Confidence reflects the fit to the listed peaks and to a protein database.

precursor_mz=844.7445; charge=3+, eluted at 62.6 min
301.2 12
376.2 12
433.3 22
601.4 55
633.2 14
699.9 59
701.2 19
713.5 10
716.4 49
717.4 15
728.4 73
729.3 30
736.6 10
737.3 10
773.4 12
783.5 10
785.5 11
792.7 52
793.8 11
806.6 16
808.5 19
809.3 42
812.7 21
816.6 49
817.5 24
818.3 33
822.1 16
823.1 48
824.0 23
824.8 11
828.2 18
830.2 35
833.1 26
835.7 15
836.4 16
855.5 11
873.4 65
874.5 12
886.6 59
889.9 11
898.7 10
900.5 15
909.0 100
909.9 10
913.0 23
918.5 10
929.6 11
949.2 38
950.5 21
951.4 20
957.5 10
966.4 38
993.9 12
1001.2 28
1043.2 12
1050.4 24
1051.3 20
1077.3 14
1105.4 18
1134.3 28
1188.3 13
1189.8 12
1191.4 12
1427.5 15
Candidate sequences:
- (+42.01)-MDEQSQGMQGPPVTQFQPQK(+229.16)	very high
PTMs: acetylation on the N-terminus and a TMT 6/10/11-plex tag on K20
Share of listed intensity explained: 36%
Bonds covered: 10 of 19
Order not fixed by the main ion series: M1-Q4, P11-V13, T14-Q17, P18-Q19
Peak identities: 301.2 (y3++), 376.2 (y1), 601.4 (y3), 633.2 (b5), 699.9 (y10++), 728.4 (y11++), 783.5 (y12-H2O++), 792.7 (y12++), 818.3 (b7), 886.6 (y14++), 949.2 (b8), 950.5 (y15++), 957.5 (b17-H2O++), 966.4 (b17++), 993.9 (y16++), 1077.3 (b9), 1105.4 (y7), 1134.3 (b10), 1427.5 (b13)

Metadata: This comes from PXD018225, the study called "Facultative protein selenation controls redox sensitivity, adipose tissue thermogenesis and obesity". The specimen is from Mus musculus. The study developed a mass spectrometric method to detect selenium incorporated into proteins in place of sulfur, focusing on thermogenic adipose tissue in mice. It examined facultative selenocysteine incorporation at cysteine sites such as UCP1 C253 and the effect of dietary selenium supplementation. Protease: trypsin. Instrument = LTQ Orbitrap Velos; fragmentation = CID. Fragment masses are of low resolution, good to about 0.5 m/z.